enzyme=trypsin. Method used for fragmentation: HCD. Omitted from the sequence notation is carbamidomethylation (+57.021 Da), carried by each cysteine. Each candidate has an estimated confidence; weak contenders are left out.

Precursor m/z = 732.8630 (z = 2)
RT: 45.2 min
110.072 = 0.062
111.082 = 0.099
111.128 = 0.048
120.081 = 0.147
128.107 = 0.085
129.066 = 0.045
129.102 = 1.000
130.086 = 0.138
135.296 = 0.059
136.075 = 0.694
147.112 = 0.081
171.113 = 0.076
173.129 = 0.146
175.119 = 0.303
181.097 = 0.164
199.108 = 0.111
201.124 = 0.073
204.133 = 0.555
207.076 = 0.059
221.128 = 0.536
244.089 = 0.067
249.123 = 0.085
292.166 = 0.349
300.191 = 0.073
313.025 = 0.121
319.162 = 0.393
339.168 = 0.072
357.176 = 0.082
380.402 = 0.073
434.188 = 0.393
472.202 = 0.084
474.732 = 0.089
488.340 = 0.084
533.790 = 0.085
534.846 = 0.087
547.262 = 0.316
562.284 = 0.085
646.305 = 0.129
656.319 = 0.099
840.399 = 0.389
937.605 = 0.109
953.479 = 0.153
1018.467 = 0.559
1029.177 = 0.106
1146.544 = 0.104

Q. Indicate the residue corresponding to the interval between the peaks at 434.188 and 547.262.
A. Here the gap is 113.074, a match for leucine or isoleucine (L/I) with its residue mass of 113.084.

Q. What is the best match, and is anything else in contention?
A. {"(ac)-LYKDDQLLDDGK": "99%"}

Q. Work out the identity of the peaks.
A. 129.10: y1-H2O | 136.08: Imm-Y | 1018.47: y9 | 204.13: y2 | 319.16: b2 | 434.19: y4 | 292.17: internal YK | 547.26: y5 | 130.09: y1-NH3 | 646.31: y11-H2O^2 | 1146.54: y10 | 128.11: a1 | 562.28: b4 | 472.20: internal DDQL | 357.18: internal DQL | 147.11: y1 | 244.09: internal DQ

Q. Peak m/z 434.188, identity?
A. At m/z 434.188: y4, corresponding to the last 4 residues (DDGK), charge 1+.

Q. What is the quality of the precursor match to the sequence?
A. From the calculated m/z, 732.8645, an error of -2.0 ppm follows.